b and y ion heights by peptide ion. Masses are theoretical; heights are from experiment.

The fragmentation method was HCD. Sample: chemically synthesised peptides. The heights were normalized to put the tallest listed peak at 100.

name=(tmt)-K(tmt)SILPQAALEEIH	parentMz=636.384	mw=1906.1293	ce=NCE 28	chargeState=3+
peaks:
156.077 = 100 <y1>
634.411 = 46 <b8 2+>
819.995 = 42 <b11 2+>
450.818 = 35 <b4 2+>
755.474 = 22 <b10 2+>
269.161 = 21 <y2>
598.892 = 19 <b7 2+>
690.953 = 19 <b9 2+>
394.276 = 16 <b3 2+>
563.373 = 12 <b6 2+>
876.537 = 10 <b12 2+>
900.628 = 9 <b4>
398.203 = 5 <y3>
504.261 = 5 <y9 2+>
1007.516 = 5 <y9>
787.544 = 3 <b3>
294.218 = 2 <b1 2+>
337.734 = 2 <b2 2+>
499.344 = 2 <b5 2+>
527.246 = 2 <y4>
640.330 = 2 <y5>
711.367 = 2 <y6>
782.404 = 2 <y7>
587.428 = 1 <b1>

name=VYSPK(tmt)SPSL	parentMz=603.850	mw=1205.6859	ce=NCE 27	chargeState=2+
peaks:
472.784 = 100 <y7 2+>
429.268 = 60 <y6 2+>
857.529 = 44 <y6>
944.561 = 40 <y7>
263.139 = 32 <b2>
316.187 = 24 <y3>
350.171 = 17 <b3>
891.514 = 12 <b6>
554.316 = 11 <y8 2+>
403.219 = 8 <y4>
804.482 = 6 <b5>
538.303 = 4 <b8 2+>
760.477 = 4 <y5>
219.134 = 2 <y2>
446.260 = 2 <b6 2+>
494.787 = 2 <b7 2+>
1107.625 = 2 <y8>

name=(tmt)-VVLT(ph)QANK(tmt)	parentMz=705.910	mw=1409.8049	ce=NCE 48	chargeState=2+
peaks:
329.239 = 100 <b1>
428.307 = 53 <b2>
376.276 = 32 <y1>
490.319 = 19 <y2>
541.391 = 15 <b3>
561.356 = 14 <y3>
689.414 = 6 <y4>

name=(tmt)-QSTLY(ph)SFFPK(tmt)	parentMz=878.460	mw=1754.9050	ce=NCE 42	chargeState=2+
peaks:
473.328 = 100 <y2>
376.276 = 43 <y1>
358.229 = 37 <b1>
546.308 = 25 <b3>
445.261 = 21 <b2>
659.393 = 20 <b4>
620.397 = 12 <y3>
902.422 = 8 <b5>
989.454 = 7 <b6>
854.497 = 5 <y5>
1283.591 = 5 <b8>
767.465 = 4 <y4>
1136.523 = 4 <b7>

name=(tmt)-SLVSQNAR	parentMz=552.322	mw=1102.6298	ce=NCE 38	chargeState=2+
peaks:
175.119 = 100 <y1>
529.355 = 81 <b3>
430.286 = 53 <b2>
317.202 = 39 <b1>
744.445 = 34 <b5>
616.387 = 31 <b4>
575.290 = 29 <y5>
674.358 = 29 <y6>
787.442 = 28 <y7>
858.488 = 28 <b6>
929.525 = 20 <b7>
246.156 = 14 <y2>
488.258 = 10 <y4>
360.199 = 8 <y3>

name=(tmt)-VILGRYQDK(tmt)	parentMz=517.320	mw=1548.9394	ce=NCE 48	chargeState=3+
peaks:
329.239 = 100 <b1>
442.323 = 76 <b2>
376.276 = 68 <y1>
491.303 = 26 <y2>
310.184 = 23 <y3 2+>
555.407 = 20 <b3>
612.428 = 13 <b4>
619.361 = 11 <y3>
384.768 = 8 <b5 2+>
782.425 = 8 <y4>
587.843 = 5 <b8 2+>
554.819 = 3 <y7 2+>
611.361 = 3 <y8 2+>
498.277 = 2 <y6 2+>
530.329 = 2 <b7 2+>
466.300 = 1 <b6 2+>

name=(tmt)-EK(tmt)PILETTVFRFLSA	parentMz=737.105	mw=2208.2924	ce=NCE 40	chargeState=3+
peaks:
463.807 = 100 <b4 2+>
584.871 = 78 <b6 2+>
1041.573 = 70 <y9>
685.918 = 68 <b8 2+>
520.349 = 67 <b5 2+>
358.739 = 66 <b2 2+>
1493.836 = 57 <y13>
359.213 = 56 <b1>
1170.615 = 54 <y10>
1283.699 = 47 <y11>
635.395 = 40 <b7 2+>
940.525 = 35 <y8>
735.453 = 33 <b9 2+>
407.265 = 31 <b3 2+>
839.477 = 27 <y7>
926.051 = 23 <y14 2+>
740.409 = 22 <y6>
177.087 = 18 <y2>
716.471 = 17 <b2>
808.987 = 16 <b10 2+>
593.341 = 11 <y5>
1396.783 = 9 <y12>
1060.630 = 7 <b14 2+>
1168.734 = 7 <b6>
1039.692 = 6 <b5>
887.037 = 5 <b11 2+>
1017.114 = 5 <b13 2+>
1269.782 = 5 <b7>
960.572 = 4 <b12 2+>

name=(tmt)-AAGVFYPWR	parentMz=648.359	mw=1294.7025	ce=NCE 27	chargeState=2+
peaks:
175.119 = 100 <y1>
838.466 = 55 <b6>
675.403 = 46 <b5>
301.207 = 40 <b1>
372.244 = 25 <b2>
528.334 = 25 <b4>
995.510 = 19 <y8>
458.251 = 18 <y3>
924.473 = 13 <y7>
768.383 = 11 <y5>
429.266 = 10 <b3>
621.314 = 7 <y4>
361.198 = 5 <y2>

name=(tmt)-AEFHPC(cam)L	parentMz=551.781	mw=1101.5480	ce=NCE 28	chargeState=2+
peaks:
714.377 = 100 <b4>
389.185 = 93 <y3>
577.318 = 31 <b3>
292.133 = 20 <y2>
486.234 = 20 <b6 2+>
357.692 = 16 <b4 2+>
430.250 = 12 <b2>
406.219 = 4 <b5 2+>
301.207 = 2 <b1>
673.313 = 2 <y5>

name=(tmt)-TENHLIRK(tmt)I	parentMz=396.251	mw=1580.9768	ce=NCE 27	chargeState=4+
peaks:
436.318 = 100 <y5 2+>
379.776 = 60 <y4 2+>
574.303 = 35 <b3>
336.901 = 32 <y6 3+>
460.260 = 26 <b2>
504.848 = 22 <y6 2+>
356.185 = 20 <b4 2+>
374.915 = 17 <y7 3+>
331.218 = 6 <b1>
323.234 = 5 <y3 2+>
412.727 = 5 <b5 2+>
561.869 = 4 <y7 2+>
711.362 = 4 <b4>
489.360 = 3 <y2>
626.390 = 2 <y8 2+>
132.102 = 1 <y1>
469.269 = 1 <b6 2+>